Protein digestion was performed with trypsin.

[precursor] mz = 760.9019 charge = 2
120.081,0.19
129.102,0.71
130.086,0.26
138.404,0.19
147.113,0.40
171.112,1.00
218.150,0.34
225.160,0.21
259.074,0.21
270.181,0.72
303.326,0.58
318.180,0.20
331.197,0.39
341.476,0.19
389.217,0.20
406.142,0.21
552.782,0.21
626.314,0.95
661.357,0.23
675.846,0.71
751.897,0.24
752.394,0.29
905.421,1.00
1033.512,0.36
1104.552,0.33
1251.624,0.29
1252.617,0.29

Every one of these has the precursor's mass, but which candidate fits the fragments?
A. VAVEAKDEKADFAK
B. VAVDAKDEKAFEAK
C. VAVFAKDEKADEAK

C, which is VAVFAKDEKADEAK. Series b and y, matched ions: 7 for A, 7 for B and 12 for C.

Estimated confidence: 99%
Assignments: immonium F at 120.081, y1-H2O at 129.102, y1-NH3 at 130.086, y1 at 147.113, b2 at 171.112, y2 at 218.150, b3 at 270.181, internal-AVF at 318.180, internal-AVFA at 389.217, y10²⁺ at 552.782, y11²⁺ at 626.314, y6 at 661.357, y12²⁺ at 675.846, p-H2O²⁺ at 751.897, p-NH3²⁺ at 752.394, y8 at 905.421, y9 at 1033.512, y10 at 1104.552, y11 at 1251.624, y11+i at 1252.617